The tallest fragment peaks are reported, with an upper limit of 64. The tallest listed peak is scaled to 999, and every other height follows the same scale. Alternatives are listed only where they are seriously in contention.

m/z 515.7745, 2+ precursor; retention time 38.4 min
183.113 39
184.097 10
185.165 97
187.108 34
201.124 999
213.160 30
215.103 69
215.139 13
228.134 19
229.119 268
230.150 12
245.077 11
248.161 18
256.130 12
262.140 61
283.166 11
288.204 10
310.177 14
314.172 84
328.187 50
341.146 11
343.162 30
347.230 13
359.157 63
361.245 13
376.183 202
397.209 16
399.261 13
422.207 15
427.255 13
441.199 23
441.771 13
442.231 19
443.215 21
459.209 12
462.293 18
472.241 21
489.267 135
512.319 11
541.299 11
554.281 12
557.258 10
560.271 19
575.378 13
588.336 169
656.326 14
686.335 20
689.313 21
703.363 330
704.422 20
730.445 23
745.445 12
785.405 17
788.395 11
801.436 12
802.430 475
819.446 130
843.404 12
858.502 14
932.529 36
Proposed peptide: DIVDVINDK
Posterior probability: 0.99
Alternatives: n/a
PTMs: none | Precursor mass error: +0.2 ppm | Matched intensity: 80% | Bond coverage: 6 of 8 | Organism: Chlorobaculum tepidum | Precursor neutral mass: 1029.534 Da | Residues the ladder does not order: D1-I2, D8-K9
Interpreted peaks: a2 = 201.124; y7 = 802.430; y6 = 703.363; b2 = 229.119; y3 = 376.183; y5 = 588.336; y4 = 489.267; internal VDV = 314.172; internal VD = 215.103; y3-17 = 359.157; y2 = 262.140; b3 = 328.187; internal VD-28 = 187.108; internal IND = 343.162; b4 = 443.215; y4-17 = 472.241; y6-17 = 686.335; internal IN = 228.134; internal DVIN = 442.231; y7-17 = 785.405; b3-18 = 310.177; internal IVDV = 427.255
Apparently also in the isolation window: VLDELTLTK (2+), giving b2 = 213.160; y2 = 248.161; y3 = 361.245; y4 = 462.293; y5 = 575.378; y6 = 704.422; y7 = 819.446; y8 = 932.529

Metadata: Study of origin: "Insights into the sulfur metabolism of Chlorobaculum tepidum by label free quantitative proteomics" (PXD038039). The sample was obtained from Chlorobaculum tepidum TLS. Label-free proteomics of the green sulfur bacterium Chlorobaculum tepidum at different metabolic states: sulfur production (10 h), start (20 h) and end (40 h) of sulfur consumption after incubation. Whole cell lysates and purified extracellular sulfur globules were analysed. Recorded for this sample: material: extracellular sulfur globules; time: 40 hours post incubation. The proteins had been digested by trypsin. The method of fragmentation was HCD.